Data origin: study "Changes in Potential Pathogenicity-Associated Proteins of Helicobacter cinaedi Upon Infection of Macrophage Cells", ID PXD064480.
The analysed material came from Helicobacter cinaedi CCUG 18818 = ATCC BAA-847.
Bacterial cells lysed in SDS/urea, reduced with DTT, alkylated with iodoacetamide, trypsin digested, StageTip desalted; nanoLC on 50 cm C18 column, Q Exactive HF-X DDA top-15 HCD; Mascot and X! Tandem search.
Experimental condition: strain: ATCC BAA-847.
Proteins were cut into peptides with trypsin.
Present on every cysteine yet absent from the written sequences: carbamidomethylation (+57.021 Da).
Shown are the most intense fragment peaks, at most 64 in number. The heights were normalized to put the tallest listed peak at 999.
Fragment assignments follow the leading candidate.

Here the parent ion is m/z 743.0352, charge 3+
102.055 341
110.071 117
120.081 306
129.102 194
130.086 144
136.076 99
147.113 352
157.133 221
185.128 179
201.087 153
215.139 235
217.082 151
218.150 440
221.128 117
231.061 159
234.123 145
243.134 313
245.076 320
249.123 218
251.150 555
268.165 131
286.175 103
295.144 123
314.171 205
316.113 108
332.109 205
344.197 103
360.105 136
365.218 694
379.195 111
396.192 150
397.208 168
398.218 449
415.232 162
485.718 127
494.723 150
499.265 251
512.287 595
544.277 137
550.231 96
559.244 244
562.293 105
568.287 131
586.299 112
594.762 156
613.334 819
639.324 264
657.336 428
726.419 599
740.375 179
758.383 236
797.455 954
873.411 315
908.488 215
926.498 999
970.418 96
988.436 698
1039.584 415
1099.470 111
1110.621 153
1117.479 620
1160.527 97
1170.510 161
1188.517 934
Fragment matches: 147.113 -> y1, 218.150 -> y2, 365.218 -> y3, 512.287 -> y4, 613.334 -> y5, 726.419 -> y6, 797.455 -> y7, 926.498 -> y8, 1039.584 -> y9, 1110.621 -> y10, 251.150 -> b2, 398.218 -> b3, 499.265 -> b4, 586.299 -> b5, 657.336 -> b6, 758.383 -> b7, 873.411 -> b8, 988.436 -> b9, 494.723 -> b9^2, 1117.479 -> b10, 559.244 -> b10^2, 1188.517 -> b11, 594.762 -> b11^2, 129.102 -> y1-18, 130.086 -> y1-17, 908.488 -> y8-18, 568.287 -> b5-18, 639.324 -> b6-18, 740.375 -> b7-18, 970.418 -> b9-18, 485.718 -> b9-18^2, 1099.470 -> b10-18, 1170.510 -> b11-18, 1160.527 -> a11, 157.133 -> internal-AL-28, 185.128 -> internal-AL, 201.087 -> internal-EA, 215.139 -> internal-LT, 217.082 -> internal-TD, 221.128 -> internal-FT-28, 231.061 -> internal-DD, 243.134 -> internal-LE, 245.076 -> internal-DE, 249.123 -> internal-FT, 268.165 -> internal-ALT-18, 286.175 -> internal-ALT, 295.144 -> internal-FF, 314.171 -> internal-EAL, 316.113 -> internal-DEA, 332.109 -> internal-TDD, 360.105 -> internal-DDE, 396.192 -> internal-TFF, 102.055 -> immonium E, 110.071 -> immonium H, 120.081 -> immonium F
Sequence: LHFTSATDDEALEALTFFAK 0.99
Error: -0.3 ppm; Explained intensity: 94%; Backbone bonds with an ion: 18 of 19; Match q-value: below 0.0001; Protein: Tryptophan synthase beta chain (trpB, A0ABN0BAS4); Order taken from the database: L1-H2